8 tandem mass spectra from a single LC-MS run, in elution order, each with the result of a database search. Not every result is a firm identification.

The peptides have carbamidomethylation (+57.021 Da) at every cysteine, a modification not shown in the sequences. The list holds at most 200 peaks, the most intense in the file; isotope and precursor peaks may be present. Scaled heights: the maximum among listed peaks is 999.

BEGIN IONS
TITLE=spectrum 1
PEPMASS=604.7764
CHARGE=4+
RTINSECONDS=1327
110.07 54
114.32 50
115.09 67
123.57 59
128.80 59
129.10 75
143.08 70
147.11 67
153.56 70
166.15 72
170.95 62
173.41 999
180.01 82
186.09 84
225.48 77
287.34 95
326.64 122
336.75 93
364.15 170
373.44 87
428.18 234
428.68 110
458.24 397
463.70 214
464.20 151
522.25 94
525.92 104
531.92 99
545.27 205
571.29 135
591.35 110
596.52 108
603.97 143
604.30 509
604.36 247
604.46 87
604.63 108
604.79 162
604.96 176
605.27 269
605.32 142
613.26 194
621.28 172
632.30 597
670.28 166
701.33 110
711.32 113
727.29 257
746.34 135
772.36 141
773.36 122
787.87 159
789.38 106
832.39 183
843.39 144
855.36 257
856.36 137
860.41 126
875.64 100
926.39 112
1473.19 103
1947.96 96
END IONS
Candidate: HAETSSGGQAASSQEQ[+0.9840]ARSSPGER
Certainty: tentative
Other candidates: HAETSSGGQAASSQ[+0.9840]EQARSSPGER, speculative; HAETSSGGQAASSQEQARSSPGER selected as M+1, speculative
Labelled peaks for the leading candidate: 110.07 H immonium, 115.09 int. AA-CO, 143.08 int. AA, 186.09 int. GQ, 326.64 b7-H2O^2, 364.15 b8^2, 428.18 b9^2, 428.68 b9^2 isotope, 458.24 y4, 463.70 b10^2, 464.20 b10^2 isotope, 545.27 y5, 613.26 b6, 632.30 y6, 670.28 b7, 701.33 y13-H2O^2, 727.29 b8, 772.36 y15-H2O^2, 855.36 b9, 856.36 b9 isotope, 926.39 b10

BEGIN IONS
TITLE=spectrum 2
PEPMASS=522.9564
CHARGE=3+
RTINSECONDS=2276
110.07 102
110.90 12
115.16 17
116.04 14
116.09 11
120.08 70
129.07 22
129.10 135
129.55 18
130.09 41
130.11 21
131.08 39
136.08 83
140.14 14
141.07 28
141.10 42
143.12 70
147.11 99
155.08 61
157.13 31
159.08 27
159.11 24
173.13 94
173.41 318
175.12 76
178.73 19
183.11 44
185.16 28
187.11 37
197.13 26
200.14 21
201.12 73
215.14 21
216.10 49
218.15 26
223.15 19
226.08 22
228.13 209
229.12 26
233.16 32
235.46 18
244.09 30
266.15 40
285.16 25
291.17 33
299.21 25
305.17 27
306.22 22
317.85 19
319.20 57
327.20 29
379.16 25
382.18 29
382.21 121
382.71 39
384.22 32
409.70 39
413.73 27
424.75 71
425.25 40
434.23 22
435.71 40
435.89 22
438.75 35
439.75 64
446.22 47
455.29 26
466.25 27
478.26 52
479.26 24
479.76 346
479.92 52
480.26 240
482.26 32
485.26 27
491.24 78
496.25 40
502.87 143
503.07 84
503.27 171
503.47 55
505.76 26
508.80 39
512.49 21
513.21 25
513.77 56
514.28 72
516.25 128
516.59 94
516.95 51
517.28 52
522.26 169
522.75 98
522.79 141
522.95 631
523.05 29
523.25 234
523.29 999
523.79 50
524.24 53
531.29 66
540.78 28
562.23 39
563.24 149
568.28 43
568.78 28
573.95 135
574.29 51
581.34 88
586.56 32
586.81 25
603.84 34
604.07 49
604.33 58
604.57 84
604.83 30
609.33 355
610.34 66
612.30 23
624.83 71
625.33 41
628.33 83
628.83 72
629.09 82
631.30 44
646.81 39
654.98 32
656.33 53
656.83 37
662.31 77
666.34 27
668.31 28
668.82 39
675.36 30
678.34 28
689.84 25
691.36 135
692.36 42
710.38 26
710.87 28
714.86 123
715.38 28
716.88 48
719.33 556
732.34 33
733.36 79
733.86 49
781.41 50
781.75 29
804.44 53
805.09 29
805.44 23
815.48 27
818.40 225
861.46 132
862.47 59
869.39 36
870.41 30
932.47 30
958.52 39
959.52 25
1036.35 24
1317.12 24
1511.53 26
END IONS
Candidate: IK[+14.0157]SEHPGLSIGDTAK
Certainty: good
Share of listed intensity explained: 40%; Residues whose order the peaks leave open: S3-H5, G11-D12
Labelled peaks: 110.07 H immonium, 129.10 y1-H2O, 130.09 y1-NH3, 130.11 y1-H2O isotope, 147.11 y1, 200.14 y2-H2O, 201.12 y2-NH3, 218.15 y2, 305.17 b5^2, 319.20 y3, 382.21 b7^2, 382.71 b7^2 isotope, 438.75 b8^2, 479.76 y10^2, 480.26 y10^2 isotope, 482.26 b9^2, 485.26 y14^3, 491.24 y5, 496.25 int. K[+14.0157]SEH, 516.95 precursor-H2O^3, 517.28 precursor-H2O^3 isotope, 522.95 precursor^3, 523.29 precursor^3 isotope, 581.34 a5, 604.33 y6, 609.33 b5, 610.34 b5 isotope, 624.83 b12^2, 625.33 b12^2 isotope, 656.33 y13^2, 656.83 y13^2 isotope, 675.36 b13^2, 691.36 y7, 692.36 y7 isotope, 710.87 b14^2, 804.44 y8, 805.44 y8 isotope, 861.46 y9, 862.47 y9 isotope, 958.52 y10, 959.52 y10 isotope

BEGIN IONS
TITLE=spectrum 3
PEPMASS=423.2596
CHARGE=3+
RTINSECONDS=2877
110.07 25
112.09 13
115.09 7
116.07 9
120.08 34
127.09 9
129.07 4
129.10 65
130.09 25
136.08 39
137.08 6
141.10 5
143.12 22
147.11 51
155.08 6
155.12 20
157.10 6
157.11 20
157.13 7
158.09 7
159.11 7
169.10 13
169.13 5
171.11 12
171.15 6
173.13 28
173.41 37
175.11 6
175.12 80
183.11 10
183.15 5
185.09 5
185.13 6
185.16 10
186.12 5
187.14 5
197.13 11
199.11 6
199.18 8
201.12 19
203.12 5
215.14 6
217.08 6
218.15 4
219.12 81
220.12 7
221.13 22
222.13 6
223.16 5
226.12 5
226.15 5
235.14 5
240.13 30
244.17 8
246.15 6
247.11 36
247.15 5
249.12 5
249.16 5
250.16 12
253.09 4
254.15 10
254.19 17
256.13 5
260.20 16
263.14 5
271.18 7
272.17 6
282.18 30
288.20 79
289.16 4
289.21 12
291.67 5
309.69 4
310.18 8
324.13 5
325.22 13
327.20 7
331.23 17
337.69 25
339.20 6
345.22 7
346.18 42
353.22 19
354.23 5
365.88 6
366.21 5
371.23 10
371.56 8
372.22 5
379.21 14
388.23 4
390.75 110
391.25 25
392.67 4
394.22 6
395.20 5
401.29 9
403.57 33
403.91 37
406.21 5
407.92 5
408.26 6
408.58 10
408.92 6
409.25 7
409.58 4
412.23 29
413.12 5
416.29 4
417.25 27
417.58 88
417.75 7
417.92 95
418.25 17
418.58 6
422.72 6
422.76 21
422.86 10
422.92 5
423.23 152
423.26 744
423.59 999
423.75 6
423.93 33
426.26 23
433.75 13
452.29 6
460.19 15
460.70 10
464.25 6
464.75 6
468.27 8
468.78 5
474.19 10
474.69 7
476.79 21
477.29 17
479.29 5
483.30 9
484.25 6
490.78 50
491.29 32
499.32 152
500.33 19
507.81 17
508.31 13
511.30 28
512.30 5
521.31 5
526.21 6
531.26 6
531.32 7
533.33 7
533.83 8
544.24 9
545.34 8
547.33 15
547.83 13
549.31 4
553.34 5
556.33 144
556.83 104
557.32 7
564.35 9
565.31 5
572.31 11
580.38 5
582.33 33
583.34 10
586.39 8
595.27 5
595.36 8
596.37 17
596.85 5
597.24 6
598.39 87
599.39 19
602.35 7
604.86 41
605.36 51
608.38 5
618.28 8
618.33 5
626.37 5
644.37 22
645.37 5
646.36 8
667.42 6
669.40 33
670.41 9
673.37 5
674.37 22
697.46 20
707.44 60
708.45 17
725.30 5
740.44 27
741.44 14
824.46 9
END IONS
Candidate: RPGTVALREIR
Certainty: firm
Share of listed intensity explained: 54%; Residues whose order the peaks leave open: L7-R8
Labelled peaks: 112.09 R-NH3 immonium, 157.11 y1-H2O, 158.09 y1-NH3, 175.12 y1, 247.15 b5-H2O^2, 256.13 int. PGT, 271.18 y2-NH3, 288.20 y2, 289.21 y2 isotope, 291.67 b6^2, 371.23 y10^3, 371.56 y10^3 isotope, 394.22 b4-H2O, 395.20 b4-NH3, 412.23 b4, 417.58 precursor-NH3^3, 417.92 precursor-NH3^3 isotope, 418.25 precursor-NH3^3 2nd isotope, 418.58 precursor-NH3^3 3rd isotope, 423.26 precursor^3, 423.59 precursor^3 isotope, 423.93 precursor^3 2nd isotope, 426.26 b8^2, 479.29 y8^2, 483.30 a5, 490.78 b9^2, 491.29 b9^2 isotope, 507.81 y9^2, 508.31 y9^2 isotope, 511.30 b5, 512.30 b5 isotope, 547.33 b10^2, 547.83 b10^2 isotope, 556.33 y10^2, 556.83 y10^2 isotope, 565.31 b6-NH3, 582.33 b6, 583.34 b6 isotope, 669.40 y5-NH3, 670.41 y5-NH3 isotope, 740.44 y6-NH3, 741.44 y6-NH3 isotope

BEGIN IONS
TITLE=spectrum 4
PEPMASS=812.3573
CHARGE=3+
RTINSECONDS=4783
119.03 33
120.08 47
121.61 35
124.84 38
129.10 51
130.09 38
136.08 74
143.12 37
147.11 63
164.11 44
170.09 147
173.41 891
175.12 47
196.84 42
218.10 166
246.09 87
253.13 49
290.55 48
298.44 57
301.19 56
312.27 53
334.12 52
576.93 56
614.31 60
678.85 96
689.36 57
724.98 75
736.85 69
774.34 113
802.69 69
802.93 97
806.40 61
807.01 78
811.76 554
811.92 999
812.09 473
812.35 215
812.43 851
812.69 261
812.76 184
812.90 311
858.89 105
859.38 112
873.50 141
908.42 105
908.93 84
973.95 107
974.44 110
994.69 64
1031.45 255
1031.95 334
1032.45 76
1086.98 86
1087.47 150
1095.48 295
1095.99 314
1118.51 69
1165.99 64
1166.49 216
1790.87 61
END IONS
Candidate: NMQDMVEDYRNKYEDEIN[+0.9840]K
Certainty: tentative
Other candidates: NMQDMVEDYRN[+0.9840]KYEDEINK, speculative
Labelled peaks for the leading candidate: 129.10 y1-H2O, 130.09 y1-NH3, 136.08 Y immonium, 147.11 y1, 218.10 a2, 246.09 b2, 736.85 y11^2, 774.34 y18^3, 812.35 precursor^3, 812.69 precursor^3 isotope, 858.89 y13^2, 859.38 y13^2 isotope, 908.42 y14^2, 908.93 y14^2 isotope, 973.95 y15^2, 974.44 y15^2 isotope, 1031.45 y16^2, 1031.95 y16^2 isotope, 1032.45 y16^2 2nd isotope, 1086.98 y17-NH3^2, 1087.47 b17^2, 1095.48 y17^2, 1095.99 y17^2 isotope

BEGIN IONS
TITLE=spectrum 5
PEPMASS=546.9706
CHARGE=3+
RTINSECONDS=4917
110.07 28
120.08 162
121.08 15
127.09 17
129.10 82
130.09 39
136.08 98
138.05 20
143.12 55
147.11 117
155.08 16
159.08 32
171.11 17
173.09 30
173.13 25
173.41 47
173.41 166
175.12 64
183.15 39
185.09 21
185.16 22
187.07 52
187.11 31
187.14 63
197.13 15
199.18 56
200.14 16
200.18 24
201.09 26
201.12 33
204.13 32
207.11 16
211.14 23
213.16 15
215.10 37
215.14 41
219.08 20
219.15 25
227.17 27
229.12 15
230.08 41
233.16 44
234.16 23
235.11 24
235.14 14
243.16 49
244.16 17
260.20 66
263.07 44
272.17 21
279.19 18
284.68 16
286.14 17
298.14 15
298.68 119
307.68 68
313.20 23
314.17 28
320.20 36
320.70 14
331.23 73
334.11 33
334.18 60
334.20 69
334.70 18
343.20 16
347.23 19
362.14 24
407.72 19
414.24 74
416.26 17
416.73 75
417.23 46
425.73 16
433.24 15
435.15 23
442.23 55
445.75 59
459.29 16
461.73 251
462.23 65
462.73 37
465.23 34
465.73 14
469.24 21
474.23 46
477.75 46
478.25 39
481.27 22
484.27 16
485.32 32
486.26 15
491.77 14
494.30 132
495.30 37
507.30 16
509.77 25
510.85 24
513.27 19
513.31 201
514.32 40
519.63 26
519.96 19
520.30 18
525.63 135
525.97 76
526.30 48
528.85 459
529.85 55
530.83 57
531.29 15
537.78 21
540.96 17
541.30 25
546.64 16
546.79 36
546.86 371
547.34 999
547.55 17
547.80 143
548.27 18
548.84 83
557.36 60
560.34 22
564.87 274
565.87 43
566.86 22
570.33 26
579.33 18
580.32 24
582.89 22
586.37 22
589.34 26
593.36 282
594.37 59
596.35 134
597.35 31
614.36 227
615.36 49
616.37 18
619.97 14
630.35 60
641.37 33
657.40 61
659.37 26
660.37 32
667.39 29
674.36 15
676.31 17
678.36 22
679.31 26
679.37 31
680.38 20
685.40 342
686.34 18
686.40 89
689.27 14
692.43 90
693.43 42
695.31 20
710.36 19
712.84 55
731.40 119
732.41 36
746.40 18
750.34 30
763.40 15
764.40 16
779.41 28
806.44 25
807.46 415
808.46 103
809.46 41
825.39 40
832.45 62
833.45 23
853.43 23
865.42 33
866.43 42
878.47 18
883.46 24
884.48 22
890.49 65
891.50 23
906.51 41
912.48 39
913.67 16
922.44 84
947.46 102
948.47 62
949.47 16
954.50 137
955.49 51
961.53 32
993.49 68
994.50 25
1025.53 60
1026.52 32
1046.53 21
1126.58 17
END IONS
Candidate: RK[+27.9949]TVTAM[+15.9949]DVVYALK
Certainty: good
Share of listed intensity explained: 45%; Residues whose order the peaks leave open: R1-K2
Labelled peaks: 129.10 y1-H2O, 130.09 y1-NH3, 136.08 Y immonium, 147.11 y1, 155.08 int. TA-H2O, 173.09 int. TA, 173.13 int. TV-CO, 187.11 int. DV-CO, 201.12 int. TV, 207.11 int. YA-CO, 215.10 int. DV, 219.08 int. AM[+15.9949], 235.11 int. YA, 260.20 y2, 263.07 int. M[+15.9949]D, 298.68 b5-H2O^2, 307.68 b5^2, 313.20 b2, 314.17 int. DVV, 331.23 y3, 334.11 int. AM[+15.9949]D, 334.18 int. VYA, 334.20 b6-H2O^2, 334.70 b6-H2O^2 isotope, 343.20 b6^2, 362.14 int. M[+15.9949]DV, 407.72 b7-H2O^2, 414.24 b3, 433.24 int. VVYA, 435.15 int. TAM[+15.9949]D, 445.75 y8-CH4SO^2, 465.23 b8-H2O^2, 465.73 b8-H2O^2 isotope, 469.24 y8-NH3^2, 474.23 b8^2, 477.75 y8^2, 478.25 y8^2 isotope, 481.27 y9-CH4SO^2, 485.32 a4, 494.30 y4, 495.30 y4 isotope, 513.27 y9^2, 513.31 b4, 514.32 b4 isotope, 525.63 precursor-CH4SO^3, 525.97 precursor-CH4SO^3 isotope, 526.30 precursor-CH4SO^3 2nd isotope, 540.96 precursor-H2O^3, 541.30 precursor-H2O^3 isotope, 586.37 a5, 593.36 y5, 594.37 y5 isotope, 596.35 b5-H2O, 597.35 b5-H2O isotope, 614.36 b5, 615.36 b5 isotope, 616.37 b5 2nd isotope, 657.40 a6, 667.39 b6-H2O, 685.40 b6, 686.40 b6 isotope, 692.43 y6, 693.43 y6 isotope, 807.46 y7, 808.46 y7 isotope, 809.46 y7 2nd isotope, 883.46 b8-CH4SO, 890.49 y8-CH4SO, 891.50 y8-CH4SO isotope, 947.46 b8, 948.47 b8 isotope, 949.47 b8 2nd isotope, 954.50 y8, 955.49 y8 isotope, 961.53 y9-CH4SO, 1025.53 y9, 1026.52 y9 isotope, 1046.53 b9, 1126.58 y10

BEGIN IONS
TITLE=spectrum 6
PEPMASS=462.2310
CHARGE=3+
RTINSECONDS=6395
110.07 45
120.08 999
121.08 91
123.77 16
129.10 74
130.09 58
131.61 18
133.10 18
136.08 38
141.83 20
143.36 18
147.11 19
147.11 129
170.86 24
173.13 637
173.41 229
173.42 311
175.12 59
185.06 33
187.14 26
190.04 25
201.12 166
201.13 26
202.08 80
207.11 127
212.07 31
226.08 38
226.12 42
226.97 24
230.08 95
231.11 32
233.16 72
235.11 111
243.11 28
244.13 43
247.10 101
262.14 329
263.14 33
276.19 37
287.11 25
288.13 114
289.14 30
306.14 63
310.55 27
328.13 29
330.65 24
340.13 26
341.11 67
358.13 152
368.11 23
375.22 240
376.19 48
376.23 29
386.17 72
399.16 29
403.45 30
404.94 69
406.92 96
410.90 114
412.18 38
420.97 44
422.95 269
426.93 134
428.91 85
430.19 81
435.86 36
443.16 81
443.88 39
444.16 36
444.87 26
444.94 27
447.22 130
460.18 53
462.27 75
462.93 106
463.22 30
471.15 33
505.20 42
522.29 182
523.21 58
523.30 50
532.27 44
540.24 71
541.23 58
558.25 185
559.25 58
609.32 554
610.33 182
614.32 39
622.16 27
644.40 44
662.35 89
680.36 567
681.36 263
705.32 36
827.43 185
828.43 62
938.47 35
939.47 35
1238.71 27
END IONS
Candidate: SLN[+0.9840]NQFASFIDK
Certainty: tentative
Other candidates: SLNN[+0.9840]QFASFIDK, speculative
Labelled peaks for the leading candidate: 120.08 F immonium, 121.08 F immonium isotope, 129.10 y1-H2O, 130.09 y1-NH3, 147.11 y1, 173.13 a2, 201.12 b2, 202.08 int. N[+0.9840]N-CO, 207.11 int. SF-CO, 230.08 int. N[+0.9840]N, 235.11 int. SF, 243.11 int. NQ, 244.13 y2-H2O, 262.14 y2, 263.14 y2 isotope, 288.13 int. FAS-H2O, 289.14 int. FAS-H2O isotope, 306.14 int. FAS, 358.13 int. N[+0.9840]NQ, 375.22 y3, 376.19 int. FID, 376.23 y3 isotope, 412.18 b4-H2O, 430.19 b4, 463.22 int. SFID, 505.20 int. N[+0.9840]NQF, 522.29 y4, 523.30 y4 isotope, 540.24 b5-H2O, 541.23 b5-NH3, 558.25 b5, 559.25 b5 isotope, 609.32 y5, 610.33 y5 isotope, 662.35 y6-H2O, 680.36 y6, 681.36 y6 isotope, 705.32 b6, 827.43 y7, 828.43 y7 isotope, 938.47 y8-NH3, 939.47 y8-NH3 isotope

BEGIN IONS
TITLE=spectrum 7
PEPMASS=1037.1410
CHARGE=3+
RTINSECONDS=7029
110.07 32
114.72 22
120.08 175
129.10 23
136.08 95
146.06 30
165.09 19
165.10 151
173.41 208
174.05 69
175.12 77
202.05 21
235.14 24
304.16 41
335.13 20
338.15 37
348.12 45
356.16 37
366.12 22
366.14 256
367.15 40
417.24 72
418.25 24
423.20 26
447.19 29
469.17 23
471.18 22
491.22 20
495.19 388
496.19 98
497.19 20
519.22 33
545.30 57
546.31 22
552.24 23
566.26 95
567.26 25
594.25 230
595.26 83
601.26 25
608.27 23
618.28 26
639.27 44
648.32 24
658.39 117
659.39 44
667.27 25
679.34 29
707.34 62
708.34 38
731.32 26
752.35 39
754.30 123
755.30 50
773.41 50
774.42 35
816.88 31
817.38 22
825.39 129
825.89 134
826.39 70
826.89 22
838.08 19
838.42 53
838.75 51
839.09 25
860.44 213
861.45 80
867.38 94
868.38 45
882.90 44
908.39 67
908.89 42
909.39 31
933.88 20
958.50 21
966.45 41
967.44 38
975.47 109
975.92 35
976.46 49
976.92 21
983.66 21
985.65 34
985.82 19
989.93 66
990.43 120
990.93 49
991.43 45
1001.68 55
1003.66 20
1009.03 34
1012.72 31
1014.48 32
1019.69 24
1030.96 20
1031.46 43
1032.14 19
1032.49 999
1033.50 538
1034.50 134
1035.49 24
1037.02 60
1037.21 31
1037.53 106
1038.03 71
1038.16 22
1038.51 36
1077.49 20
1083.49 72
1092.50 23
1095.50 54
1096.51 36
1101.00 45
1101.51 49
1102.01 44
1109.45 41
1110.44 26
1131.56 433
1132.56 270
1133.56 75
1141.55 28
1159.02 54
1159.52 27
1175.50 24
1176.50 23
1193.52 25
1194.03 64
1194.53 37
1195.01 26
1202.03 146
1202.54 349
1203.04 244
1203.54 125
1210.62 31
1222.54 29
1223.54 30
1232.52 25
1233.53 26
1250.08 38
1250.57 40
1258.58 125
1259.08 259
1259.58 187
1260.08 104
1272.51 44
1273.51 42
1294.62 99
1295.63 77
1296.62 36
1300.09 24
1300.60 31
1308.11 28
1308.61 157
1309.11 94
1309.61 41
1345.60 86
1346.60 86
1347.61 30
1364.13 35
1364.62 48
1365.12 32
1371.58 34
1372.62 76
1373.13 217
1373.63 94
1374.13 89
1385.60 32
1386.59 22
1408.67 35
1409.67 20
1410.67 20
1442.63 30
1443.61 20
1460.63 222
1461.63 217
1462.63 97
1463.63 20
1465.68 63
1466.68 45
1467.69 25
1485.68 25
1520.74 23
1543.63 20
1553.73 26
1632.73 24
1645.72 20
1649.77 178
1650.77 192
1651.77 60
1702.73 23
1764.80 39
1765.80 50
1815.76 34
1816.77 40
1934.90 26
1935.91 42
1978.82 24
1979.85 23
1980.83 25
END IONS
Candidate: FW[+31.9898]EVISDEHGIDPSGNYVGDSDLQLER
Certainty: good
Share of listed intensity explained: 75%; Residues whose order the peaks leave open: F1-W2, S6-D7, E8-H9, P13-S14
Labelled peaks: 110.07 H immonium, 120.08 F immonium, 136.08 Y immonium, 175.12 y1, 304.16 y2, 335.13 int. GNY, 338.15 a2, 348.12 int. W[+31.9898]E, 356.16 int. PSGN, 366.14 b2, 367.15 b2 isotope, 417.24 y3, 418.25 y3 isotope, 423.20 int. HGID, 447.19 int. W[+31.9898]EV, 469.17 int. SDEH, 495.19 b3, 496.19 b3 isotope, 497.19 b3 2nd isotope, 519.22 int. PSGNY, 545.30 y4, 546.31 y4 isotope, 566.26 a4, 567.26 a4 isotope, 594.25 b4, 595.26 b4 isotope, 618.28 int. PSGNYV, 658.39 y5, 659.39 y5 isotope, 679.34 a5, 707.34 b5, 708.34 b5 isotope, 773.41 y6, 774.42 y6 isotope, 816.88 y15-NH3^2, 817.38 y15-NH3^2 isotope, 825.39 y15^2, 825.89 y15^2 isotope, 826.39 y15^2 2nd isotope, 826.89 y15^2 3rd isotope, 860.44 y7, 861.45 y7 isotope, 882.90 y16^2, 908.39 b16^2, 908.89 b16^2 isotope, 909.39 b16^2 2nd isotope, 975.47 y8, 989.93 b17^2, 990.43 b17^2 isotope, 990.93 b17^2 2nd isotope, 991.43 b17^2 3rd isotope, 1014.48 y9-H2O, 1031.46 precursor-NH3^3, 1032.49 y9, 1033.50 y9 isotope, 1034.50 y9 2nd isotope, 1035.49 y9 3rd isotope, 1092.50 y20-NH3^2, 1101.00 y20^2, 1101.51 y20^2 isotope, 1102.01 y20^2 2nd isotope, 1131.56 y10, 1132.56 y10 isotope, 1133.56 y10 2nd isotope, 1175.50 b9, 1176.50 b9 isotope, 1193.52 y22-NH3^2, 1194.03 y22-NH3^2 isotope, 1194.53 y22-NH3^2 2nd isotope, 1202.03 y22^2, 1202.54 y22^2 isotope, 1203.04 y22^2 2nd isotope, 1203.54 y22^2 3rd isotope, 1232.52 b10, 1233.53 b10 isotope, 1258.58 y23^2, 1259.08 y23^2 isotope, 1259.58 y23^2 2nd isotope, 1260.08 y23^2 3rd isotope, 1294.62 y11, 1295.63 y11 isotope, 1296.62 y11 2nd isotope, 1308.11 y24^2, 1345.60 b11, 1346.60 b11 isotope, 1347.61 b11 2nd isotope, 1364.13 y25-NH3^2, 1364.62 y25-NH3^2 isotope, 1365.12 y25-NH3^2 2nd isotope, 1372.62 y25^2, 1373.13 y25^2 isotope, 1373.63 y25^2 2nd isotope, 1374.13 y25^2 3rd isotope, 1408.67 y12, 1409.67 y12 isotope, 1410.67 y12 2nd isotope, 1460.63 b12, 1461.63 b12 isotope, 1462.63 b12 2nd isotope, 1463.63 b12 3rd isotope, 1465.68 y13, 1466.68 y13 isotope, 1467.69 y13 2nd isotope, 1649.77 y15, 1650.77 y15 isotope, 1651.77 y15 2nd isotope, 1764.80 y16, 1765.80 y16 isotope, 1815.76 b16, 1816.77 b16 isotope, 1934.90 y18, 1935.91 y18 isotope

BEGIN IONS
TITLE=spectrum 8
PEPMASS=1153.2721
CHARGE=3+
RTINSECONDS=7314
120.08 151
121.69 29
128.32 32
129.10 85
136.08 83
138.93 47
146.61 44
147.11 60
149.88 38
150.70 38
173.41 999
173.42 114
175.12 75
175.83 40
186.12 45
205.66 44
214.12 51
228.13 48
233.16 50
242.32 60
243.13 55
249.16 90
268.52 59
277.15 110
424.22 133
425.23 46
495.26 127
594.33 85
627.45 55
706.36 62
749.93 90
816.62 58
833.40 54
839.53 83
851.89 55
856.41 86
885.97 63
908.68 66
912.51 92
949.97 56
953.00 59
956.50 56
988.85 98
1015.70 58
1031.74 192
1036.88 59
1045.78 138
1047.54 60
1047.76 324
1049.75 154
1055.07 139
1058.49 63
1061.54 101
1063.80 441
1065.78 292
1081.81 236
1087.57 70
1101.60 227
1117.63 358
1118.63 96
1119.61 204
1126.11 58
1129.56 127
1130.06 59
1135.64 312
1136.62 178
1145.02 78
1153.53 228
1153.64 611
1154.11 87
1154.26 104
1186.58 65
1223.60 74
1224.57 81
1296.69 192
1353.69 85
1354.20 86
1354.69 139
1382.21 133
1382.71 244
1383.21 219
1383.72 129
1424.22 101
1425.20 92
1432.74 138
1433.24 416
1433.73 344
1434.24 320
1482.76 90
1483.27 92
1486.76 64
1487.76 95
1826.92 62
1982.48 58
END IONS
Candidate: YLFAVTGNGLANQGNNPEVQ[+0.9840]VDTSKPDILILR
Certainty: fair
Other candidates: YLFAVTGNGLANQGN[+0.9840]NPEVQVDTSKPDILILR, speculative; YLFAVTGNGLANQGNN[+0.9840]PEVQVDTSKPDILILR, speculative
Labelled peaks for the leading candidate: 120.08 F immonium, 136.08 Y immonium, 175.12 y1, 249.16 a2, 277.15 b2, 424.22 b3, 425.23 b3 isotope, 495.26 b4, 594.33 b5, 627.45 y5, 749.93 y13^2, 839.53 y7, 912.51 y16^2, 1055.07 y19^2, 1296.69 y24^2, 1353.69 y25^2, 1354.20 y25^2 isotope, 1354.69 y25^2 2nd isotope, 1382.21 y26^2, 1382.71 y26^2 isotope, 1383.21 y26^2 2nd isotope, 1383.72 y26^2 3rd isotope, 1424.22 y27-NH3^2, 1432.74 y27^2, 1433.24 y27^2 isotope, 1433.73 y27^2 2nd isotope, 1434.24 y27^2 3rd isotope

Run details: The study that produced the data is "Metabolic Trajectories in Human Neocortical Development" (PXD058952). Taxon: Homo sapiens. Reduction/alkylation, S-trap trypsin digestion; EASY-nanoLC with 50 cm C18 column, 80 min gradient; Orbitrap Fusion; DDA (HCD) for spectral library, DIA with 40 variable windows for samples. Proteins were digested with trypsin. Run on Orbitrap Fusion, fragmented with HCD.